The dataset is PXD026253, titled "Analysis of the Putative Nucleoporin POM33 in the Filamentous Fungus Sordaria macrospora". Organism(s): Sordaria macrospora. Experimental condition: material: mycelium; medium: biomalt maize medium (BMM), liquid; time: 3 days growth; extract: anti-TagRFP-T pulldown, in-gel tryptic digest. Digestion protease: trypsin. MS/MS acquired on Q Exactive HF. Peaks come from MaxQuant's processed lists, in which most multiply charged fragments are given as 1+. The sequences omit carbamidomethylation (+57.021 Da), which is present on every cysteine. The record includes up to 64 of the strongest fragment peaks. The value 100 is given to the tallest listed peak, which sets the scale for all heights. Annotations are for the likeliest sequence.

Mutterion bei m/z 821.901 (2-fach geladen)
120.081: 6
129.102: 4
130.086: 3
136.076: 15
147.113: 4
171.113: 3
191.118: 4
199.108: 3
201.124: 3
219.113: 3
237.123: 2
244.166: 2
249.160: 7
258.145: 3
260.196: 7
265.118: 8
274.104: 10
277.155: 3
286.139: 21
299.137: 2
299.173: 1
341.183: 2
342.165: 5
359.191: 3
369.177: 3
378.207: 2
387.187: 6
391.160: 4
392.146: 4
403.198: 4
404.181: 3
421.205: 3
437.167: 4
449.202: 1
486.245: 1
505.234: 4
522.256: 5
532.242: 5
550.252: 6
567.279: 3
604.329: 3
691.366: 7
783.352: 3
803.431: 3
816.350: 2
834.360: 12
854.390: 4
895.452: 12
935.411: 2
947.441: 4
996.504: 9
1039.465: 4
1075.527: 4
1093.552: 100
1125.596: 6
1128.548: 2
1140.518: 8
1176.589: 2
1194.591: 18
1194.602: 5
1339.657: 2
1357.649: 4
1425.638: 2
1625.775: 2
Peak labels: imm F at 120.08, y1-H2O+ at 129.10, y1-NH3+ at 130.09, imm Y at 136.08, y1+ at 147.11, internal TP-CO at 171.11, internal TP at 199.11, internal YT-CO at 237.12, internal LY-CO at 249.16, a3+ at 258.15, y2+ at 260.20, internal YT at 265.12, internal LY at 277.16, b3+ at 286.14, internal PTGF at 403.20, a4+ at 421.21, b4+ at 449.20, a5+ at 522.26, b5-H2O+ at 532.24, b5+ at 550.25, y5+ at 604.33, y6+ at 691.37, y8+ at 895.45, y9+ at 996.50, b10+ at 1039.47, y10-H2O+ at 1075.53, y10+ at 1093.55, b11+ at 1140.52, y11-H2O+ at 1176.59, y11+ at 1194.60, y12-H2O+ at 1339.66, y12+ at 1357.65
Leading candidate: GDLYTPTGFSTQDIK
Confidence in the match: 0.99
Chemical formula: C73H111N17O26
Explained intensity: 69%
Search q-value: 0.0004
Precursor neutral mass: 1641.787 Da